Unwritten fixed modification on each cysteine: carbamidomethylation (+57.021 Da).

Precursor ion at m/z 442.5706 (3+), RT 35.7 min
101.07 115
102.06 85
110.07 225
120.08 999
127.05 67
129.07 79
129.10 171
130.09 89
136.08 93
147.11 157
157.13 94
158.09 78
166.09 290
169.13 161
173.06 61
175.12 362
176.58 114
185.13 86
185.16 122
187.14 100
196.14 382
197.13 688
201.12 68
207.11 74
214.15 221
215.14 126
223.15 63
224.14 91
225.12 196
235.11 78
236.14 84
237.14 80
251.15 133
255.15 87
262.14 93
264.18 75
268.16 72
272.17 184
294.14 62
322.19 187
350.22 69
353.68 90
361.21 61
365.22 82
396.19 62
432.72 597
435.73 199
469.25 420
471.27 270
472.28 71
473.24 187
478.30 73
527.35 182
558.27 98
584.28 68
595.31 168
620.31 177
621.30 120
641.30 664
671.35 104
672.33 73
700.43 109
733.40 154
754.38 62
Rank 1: ENLVHLFSNPR, probability 98%
PTMs: none
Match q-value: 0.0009
Residues whose order the peaks leave open: E1-V4, S8-N9
Explained peaks: 102.06 a1; 110.07 immonium H; 120.08 immonium F; 158.09 y1-17; 175.12 y1; 255.15 y2-17; 272.17 y2; 350.22 int LVH; 435.73 y7^2; 473.24 y4; 620.31 y5; 733.40 y6
Looks chimeric with: QLGDFFR, 2+, precursor 441.73. Ions: 322.19 y2; 469.25 y3; 584.28 y4; 641.30 y5; 754.38 y6

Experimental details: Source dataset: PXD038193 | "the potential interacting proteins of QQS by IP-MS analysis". The sample is from Arabidopsis thaliana. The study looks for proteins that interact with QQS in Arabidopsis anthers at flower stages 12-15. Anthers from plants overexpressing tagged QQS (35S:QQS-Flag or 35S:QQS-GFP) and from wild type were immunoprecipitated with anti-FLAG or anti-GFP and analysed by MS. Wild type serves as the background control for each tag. The proteins were cleaved with trypsin. Instrument: LTQ, HCD.